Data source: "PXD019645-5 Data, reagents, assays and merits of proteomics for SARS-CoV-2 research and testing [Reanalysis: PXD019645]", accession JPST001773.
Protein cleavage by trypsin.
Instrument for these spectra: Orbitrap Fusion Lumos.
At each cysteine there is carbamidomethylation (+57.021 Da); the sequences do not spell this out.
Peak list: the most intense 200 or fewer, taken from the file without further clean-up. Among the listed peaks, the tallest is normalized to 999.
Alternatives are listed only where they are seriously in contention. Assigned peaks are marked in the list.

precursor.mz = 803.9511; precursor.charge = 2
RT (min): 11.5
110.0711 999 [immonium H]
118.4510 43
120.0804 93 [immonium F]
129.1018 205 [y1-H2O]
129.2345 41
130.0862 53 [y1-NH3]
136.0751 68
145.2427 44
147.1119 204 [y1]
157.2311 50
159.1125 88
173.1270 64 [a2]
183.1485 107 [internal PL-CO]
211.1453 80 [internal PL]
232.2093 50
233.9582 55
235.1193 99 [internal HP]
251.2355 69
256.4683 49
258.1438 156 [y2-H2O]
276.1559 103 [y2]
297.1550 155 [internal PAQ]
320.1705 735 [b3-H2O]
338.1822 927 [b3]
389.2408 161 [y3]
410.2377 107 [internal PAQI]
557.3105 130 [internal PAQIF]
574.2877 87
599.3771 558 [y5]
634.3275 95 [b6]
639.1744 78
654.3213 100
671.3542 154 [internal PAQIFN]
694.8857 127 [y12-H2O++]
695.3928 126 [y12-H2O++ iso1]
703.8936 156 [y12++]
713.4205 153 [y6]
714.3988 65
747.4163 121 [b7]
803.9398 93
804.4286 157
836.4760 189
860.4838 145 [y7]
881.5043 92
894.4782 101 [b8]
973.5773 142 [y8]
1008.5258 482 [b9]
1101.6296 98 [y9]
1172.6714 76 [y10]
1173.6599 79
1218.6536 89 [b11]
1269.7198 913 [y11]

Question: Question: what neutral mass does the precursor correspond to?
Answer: 1605.888 Da, calculated as (m/z − 1.00728) × 2.

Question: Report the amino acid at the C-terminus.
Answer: Lysine (K)

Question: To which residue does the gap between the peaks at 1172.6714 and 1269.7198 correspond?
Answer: The two peaks differ by 97.0484; this matches proline (P), residue mass 97.0528.

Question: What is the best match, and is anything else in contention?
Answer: SLHPAQIFNPLLEK
Probability correct: 99%

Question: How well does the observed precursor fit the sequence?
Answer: The calculated m/z equals 803.9512; accordingly, the error equals -0.1 ppm.

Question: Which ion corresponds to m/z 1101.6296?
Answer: That peak, m/z 1101.6296, is y9: the last 9 residues (QIFNPLLEK), charge 1+.

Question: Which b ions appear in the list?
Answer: b3, b6, b7, b8, b9 and b11.